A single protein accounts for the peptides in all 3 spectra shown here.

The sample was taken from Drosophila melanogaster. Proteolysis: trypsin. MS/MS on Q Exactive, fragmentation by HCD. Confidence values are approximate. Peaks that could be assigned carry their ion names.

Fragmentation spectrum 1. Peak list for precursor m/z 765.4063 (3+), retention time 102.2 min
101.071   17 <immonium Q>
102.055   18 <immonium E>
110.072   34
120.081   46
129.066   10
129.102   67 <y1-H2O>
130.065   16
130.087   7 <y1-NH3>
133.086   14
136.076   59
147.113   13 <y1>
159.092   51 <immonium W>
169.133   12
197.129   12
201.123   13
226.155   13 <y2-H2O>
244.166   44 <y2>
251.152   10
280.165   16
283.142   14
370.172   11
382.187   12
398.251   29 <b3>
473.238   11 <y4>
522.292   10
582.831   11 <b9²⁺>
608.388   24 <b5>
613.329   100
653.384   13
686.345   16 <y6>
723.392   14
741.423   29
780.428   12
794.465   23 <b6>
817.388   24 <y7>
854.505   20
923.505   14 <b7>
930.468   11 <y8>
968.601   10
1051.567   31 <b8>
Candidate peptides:
1. RIQPLWEQLAEIMNVDNPK - 99%

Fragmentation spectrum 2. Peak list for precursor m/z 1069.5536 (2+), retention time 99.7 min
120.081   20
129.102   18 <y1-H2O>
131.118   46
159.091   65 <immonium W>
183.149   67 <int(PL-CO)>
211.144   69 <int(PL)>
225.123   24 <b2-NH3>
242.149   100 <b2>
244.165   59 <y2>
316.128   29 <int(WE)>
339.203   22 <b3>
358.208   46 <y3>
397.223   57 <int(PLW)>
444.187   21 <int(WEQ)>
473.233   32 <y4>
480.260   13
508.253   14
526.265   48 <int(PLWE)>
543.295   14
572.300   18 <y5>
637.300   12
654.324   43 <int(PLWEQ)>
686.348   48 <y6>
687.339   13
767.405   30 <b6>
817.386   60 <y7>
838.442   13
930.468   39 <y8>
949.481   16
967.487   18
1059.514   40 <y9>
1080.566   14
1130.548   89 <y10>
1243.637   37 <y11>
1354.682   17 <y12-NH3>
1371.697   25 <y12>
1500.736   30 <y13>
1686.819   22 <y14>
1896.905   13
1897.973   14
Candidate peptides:
1. IQPLWEQLAEIMNVDNPK - 99%

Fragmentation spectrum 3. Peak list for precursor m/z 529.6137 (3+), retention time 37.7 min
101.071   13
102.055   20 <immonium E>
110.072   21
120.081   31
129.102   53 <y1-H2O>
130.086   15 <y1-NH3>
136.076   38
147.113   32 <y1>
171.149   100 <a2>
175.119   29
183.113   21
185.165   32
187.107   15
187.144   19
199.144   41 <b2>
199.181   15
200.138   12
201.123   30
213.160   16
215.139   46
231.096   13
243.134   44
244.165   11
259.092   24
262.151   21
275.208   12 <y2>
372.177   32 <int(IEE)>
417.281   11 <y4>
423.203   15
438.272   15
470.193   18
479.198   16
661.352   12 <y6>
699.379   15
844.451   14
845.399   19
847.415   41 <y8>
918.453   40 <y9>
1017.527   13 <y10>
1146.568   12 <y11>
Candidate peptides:
1. VVIEEVAGEEDAAKK - 99%

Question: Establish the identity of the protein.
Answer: Thioredoxin domain-containing protein 5 homolog (prtp, Q9VYV3).

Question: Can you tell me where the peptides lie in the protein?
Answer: RIQPLWEQLAEIMNVDNPK (70-88), IQPLWEQLAEIMNVDNPK (71-88), VVIEEVAGEEDAAKK (287-301).

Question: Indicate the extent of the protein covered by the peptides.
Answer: 8%, that is 34 of 416 residues.